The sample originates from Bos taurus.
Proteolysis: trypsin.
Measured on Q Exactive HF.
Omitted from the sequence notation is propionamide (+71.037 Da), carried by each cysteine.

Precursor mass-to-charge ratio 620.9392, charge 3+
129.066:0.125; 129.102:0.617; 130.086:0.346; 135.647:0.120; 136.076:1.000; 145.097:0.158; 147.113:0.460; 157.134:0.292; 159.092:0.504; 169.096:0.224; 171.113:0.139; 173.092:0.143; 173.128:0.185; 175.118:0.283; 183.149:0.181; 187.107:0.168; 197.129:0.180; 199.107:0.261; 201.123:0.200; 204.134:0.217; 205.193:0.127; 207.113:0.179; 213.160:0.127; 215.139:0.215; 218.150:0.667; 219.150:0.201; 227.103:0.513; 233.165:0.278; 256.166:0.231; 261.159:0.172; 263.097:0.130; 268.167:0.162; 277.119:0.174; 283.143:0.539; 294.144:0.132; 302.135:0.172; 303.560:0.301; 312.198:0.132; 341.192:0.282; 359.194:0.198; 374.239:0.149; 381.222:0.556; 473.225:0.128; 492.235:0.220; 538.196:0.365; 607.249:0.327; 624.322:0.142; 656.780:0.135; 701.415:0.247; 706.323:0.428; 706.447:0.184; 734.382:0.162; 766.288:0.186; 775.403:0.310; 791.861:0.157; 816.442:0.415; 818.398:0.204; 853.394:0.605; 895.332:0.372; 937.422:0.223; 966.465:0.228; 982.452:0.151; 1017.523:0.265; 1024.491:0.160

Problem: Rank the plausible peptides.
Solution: FM[Oxidation]QDPMEIFVDDETK [95%]

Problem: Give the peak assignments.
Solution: 129.102 [y_1-H2O]; 130.086 [y_1-NH3]; 147.113 [y_1]; 359.194 [y_3-H2O]; 492.235 [y_4]; 538.196 [b_4]; 607.249 [y_5]; 706.323 [y_6]; 766.288 [b_6]; 853.394 [y_7]; 895.332 [b_7]

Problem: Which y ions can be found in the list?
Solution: y1, y4, y5, y6 and y7.